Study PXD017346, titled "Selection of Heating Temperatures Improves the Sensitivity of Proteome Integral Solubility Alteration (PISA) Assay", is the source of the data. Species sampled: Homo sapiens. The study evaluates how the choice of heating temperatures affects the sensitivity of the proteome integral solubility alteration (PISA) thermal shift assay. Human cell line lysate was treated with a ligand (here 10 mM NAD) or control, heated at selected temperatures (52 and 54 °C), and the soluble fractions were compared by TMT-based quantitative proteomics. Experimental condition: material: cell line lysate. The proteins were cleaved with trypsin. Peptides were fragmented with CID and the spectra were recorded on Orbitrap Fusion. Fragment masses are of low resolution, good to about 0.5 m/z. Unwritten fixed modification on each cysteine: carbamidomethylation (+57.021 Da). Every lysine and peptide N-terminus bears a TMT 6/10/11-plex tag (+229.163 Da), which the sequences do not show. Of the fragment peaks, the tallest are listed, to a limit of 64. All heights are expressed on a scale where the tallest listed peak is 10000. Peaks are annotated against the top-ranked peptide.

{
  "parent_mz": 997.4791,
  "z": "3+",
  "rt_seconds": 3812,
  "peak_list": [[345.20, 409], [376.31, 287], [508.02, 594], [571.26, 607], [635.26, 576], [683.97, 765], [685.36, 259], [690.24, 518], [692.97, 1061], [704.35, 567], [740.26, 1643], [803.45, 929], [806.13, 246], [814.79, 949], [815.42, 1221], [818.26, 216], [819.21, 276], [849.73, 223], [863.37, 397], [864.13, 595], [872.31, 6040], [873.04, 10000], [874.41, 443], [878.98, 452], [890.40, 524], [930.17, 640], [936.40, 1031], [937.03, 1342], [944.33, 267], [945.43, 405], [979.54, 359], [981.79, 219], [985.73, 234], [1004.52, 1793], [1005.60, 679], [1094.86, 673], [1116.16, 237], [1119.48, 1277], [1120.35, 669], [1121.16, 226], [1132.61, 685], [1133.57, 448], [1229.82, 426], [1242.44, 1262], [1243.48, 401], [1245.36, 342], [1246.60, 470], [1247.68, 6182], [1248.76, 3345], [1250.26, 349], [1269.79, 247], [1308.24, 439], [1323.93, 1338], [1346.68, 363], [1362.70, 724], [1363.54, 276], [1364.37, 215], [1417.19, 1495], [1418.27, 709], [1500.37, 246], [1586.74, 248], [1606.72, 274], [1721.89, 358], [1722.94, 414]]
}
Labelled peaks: {"345.20": "b1", "376.31": "y1", "683.97": "b10²⁺", "704.35": "b4", "803.45": "b5", "814.79": "b12²⁺", "878.98": "b13²⁺", "890.40": "b6", "936.40": "b14²⁺", "1004.52": "y6", "1005.60": "y6 iso1", "1119.48": "y7", "1120.35": "y7 iso1", "1132.61": "b8", "1133.57": "b8 iso1", "1242.44": "y19²⁺", "1308.24": "b20²⁺", "1323.93": "y20²⁺", "1362.70": "y9", "1363.54": "y9 iso1", "1606.72": "y11-H2O", "1721.89": "y12", "1722.94": "y12 iso1"}
Likeliest peptide: DYPVVSIEDPFDQDDWGAWQK, carrying a sodium ion in place of a proton (+21.982 Da) at an undetermined site
Confidence in the match: fairly high, 90%
Runners-up: none
Source protein: Alpha-enolase (ENO1, P06733)
Residues: 286-306